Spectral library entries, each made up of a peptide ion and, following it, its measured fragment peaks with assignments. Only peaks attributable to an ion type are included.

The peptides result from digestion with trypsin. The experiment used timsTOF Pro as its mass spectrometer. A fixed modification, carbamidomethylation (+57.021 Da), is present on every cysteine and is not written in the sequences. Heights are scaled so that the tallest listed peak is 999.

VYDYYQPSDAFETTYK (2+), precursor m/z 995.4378
(1158.528,999)(y10) (832.350,634)(b6) (541.227,454)(b4) (704.289,388)(b5) (378.164,273)(b3)
(804.353,161)(a6) (513.232,150)(a4) (1286.590,107)(y11) (1061.476,75)(y9) (859.417,53)(y7)
(442.160,39)(int YDY) (641.311,39)(y5) (263.140,35)(b2) (634.786,32)(y11-18(2+)) (279.098,31)(int YD)
(815.323,26)(b6-17) (986.929,26)(parent-17(2+))
Probability: 99%